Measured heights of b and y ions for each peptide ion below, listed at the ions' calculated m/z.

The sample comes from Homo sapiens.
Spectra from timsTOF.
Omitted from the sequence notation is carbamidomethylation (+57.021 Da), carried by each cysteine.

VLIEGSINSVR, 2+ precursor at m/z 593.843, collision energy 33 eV
213.160   86 <b2>
274.187   28 <y2>
326.244   95 <b3>
361.219   60 <y3>
455.286   35 <b4>
475.262   89 <y4>
512.308   16 <b5>
588.346   98 <y5>
599.340   20 <b6>
675.378   111 <y6>
732.400   780 <y7>
826.467   24 <b8>
861.442   999 <y8>
913.499   23 <b9>
974.527   485 <y9>
1012.567   25 <b10>
1087.611   34 <y10>

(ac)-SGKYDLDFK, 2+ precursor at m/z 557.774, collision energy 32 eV
294.181   999 <y2>
315.166   508 <b3>
409.208   547 <y3>
478.230   586 <b4>
522.292   234 <y4>
593.257   268 <b5>
637.319   324 <y5>
706.341   324 <b6>
800.383   904 <y6>
821.368   346 <b7>
928.477   463 <y7>
968.436   380 <b8>
985.499   234 <y8>

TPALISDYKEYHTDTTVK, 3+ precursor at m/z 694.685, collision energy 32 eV
199.108   747 <b2>
246.181   419 <y2>
270.145   514 <b3>
383.229   657 <b4>
401.209   385 <y7++>
448.277   552 <y4>
482.740   185 <y8++>
496.313   385 <b5>
547.262   228 <y9++>
559.790   138 <b10++>
563.304   262 <y5>
583.345   319 <b6>
611.309   704 <y10++>
664.351   366 <y6>
692.841   999 <y11++>
698.372   357 <b7>
709.851   519 <b12++>
750.354   757 <y12++>
760.375   361 <b13++>
793.870   638 <y13++>
801.410   380 <y7>
817.888   495 <b14++>
850.412   666 <y14++>
868.412   433 <b15++>
906.954   490 <y15++>
918.936   714 <b16++>
942.473   304 <y16++>
964.473   428 <y8>
968.470   166 <b17++>
989.530   471 <b9>
990.999   661 <y17++>
1093.516   157 <y9>
1118.573   138 <b10>
1221.611   185 <y10>
1586.733   319 <y13>

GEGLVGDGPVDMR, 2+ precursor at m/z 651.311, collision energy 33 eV
244.093   157 <b3>
306.159   170 <y2>
357.177   355 <b4>
421.186   170 <y3>
456.245   426 <b5>
513.267   213 <b6>
617.308   119 <y5>
628.294   256 <b7>
674.329   588 <y6>
685.315   134 <b8>
789.356   368 <y7>
846.377   999 <y8>
881.436   264 <b10>
945.446   482 <y9>
1058.530   132 <y10>
1115.551   99 <y11>

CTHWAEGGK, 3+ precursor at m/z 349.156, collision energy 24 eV
261.156   820 <y3>
390.198   273 <y4>
399.145   820 <b3>
461.235   839 <y5>
647.315   999 <y6>
656.261   462 <b5>

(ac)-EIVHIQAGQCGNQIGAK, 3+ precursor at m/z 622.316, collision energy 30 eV
218.150   302 <y2>
275.171   399 <y3>
285.145   382 <b2>
381.711   285 <b6++>
384.213   205 <b3>
388.255   208 <y4>
417.229   357 <b7++>
424.208   769 <y8++>
445.740   346 <b8++>
509.769   382 <b9++>
516.314   69 <y5>
516.748   232 <y10++>
521.272   260 <b4>
552.267   180 <y11++>
589.785   296 <b10++>
616.296   318 <y12++>
618.296   282 <b11++>
630.357   315 <y6>
634.356   451 <b5>
675.317   180 <b12++>
687.378   999 <y7>
739.346   224 <b13++>
741.368   315 <y14++>
762.414   523 <b6>
790.902   470 <y15++>
795.888   133 <b14++>
824.399   260 <b15++>
833.452   390 <b7>
847.409   401 <y8>
847.444   141 <y16++>
890.473   196 <b8>
975.468   238 <y9>
1018.532   133 <b9>
1032.489   280 <y10>
1103.526   329 <y11>
1349.627   172 <b12>

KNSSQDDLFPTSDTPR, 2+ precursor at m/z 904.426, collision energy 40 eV
373.219   726 <y3>
575.278   753 <y5>
773.379   999 <y7>
775.322   960 <b7>
920.447   636 <y8>
1033.531   791 <y9>
1263.585   311 <y11>

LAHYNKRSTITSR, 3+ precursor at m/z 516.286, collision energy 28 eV
322.187   564 <b3>
531.804   545 <y9++>
577.330   363 <y5>
613.336   707 <y10++>
643.354   448 <b11++>
664.362   999 <y6>
681.865   500 <y11++>

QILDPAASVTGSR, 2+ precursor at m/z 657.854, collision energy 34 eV
355.234   912 <b3>
420.220   680 <y4>
470.261   405 <b4>
567.314   572 <b5>
606.321   398 <y6>
677.358   999 <y7>
709.388   333 <b7>
748.395   724 <y8>
845.448   709 <y9>
960.474   702 <y10>
1073.559   543 <y11>
1140.589   282 <b12>

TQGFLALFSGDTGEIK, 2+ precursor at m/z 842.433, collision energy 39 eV
230.114   209 <b2>
260.197   202 <y2>
287.135   266 <b3>
389.239   109 <y3>
434.203   650 <b4>
446.261   186 <y4>
547.287   451 <b5>
547.309   259 <y5>
618.325   455 <b6>
662.336   297 <y6>
719.357   582 <y7>
731.409   363 <b7>
806.389   830 <y8>
878.477   212 <b8>
953.457   999 <y9>
965.509   101 <b9>
1022.531   86 <b10>
1066.542   562 <y10>
1137.557   171 <b11>
1137.579   779 <y11>
1238.605   85 <b12>
1250.663   482 <y12>
1295.627   90 <b13>
1397.731   85 <y13>
1424.669   109 <b14>
1454.753   57 <y14>
1537.753   42 <b15>

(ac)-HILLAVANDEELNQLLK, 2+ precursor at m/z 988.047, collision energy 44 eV
260.197   333 <y2>
293.161   250 <b2>
373.281   283 <y3>
406.245   430 <b3>
501.340   356 <y4>
519.329   340 <b4>
590.366   190 <b5>
615.382   203 <y5>
689.434   213 <b6>
760.472   260 <b7>
874.515   233 <b8>
989.541   999 <b9>
1101.579   216 <y9>
1118.584   186 <b10>
1215.622   113 <y10>
1247.627   117 <b11>
1286.659   160 <y11>
1385.727   230 <y12>
1456.764   203 <y13>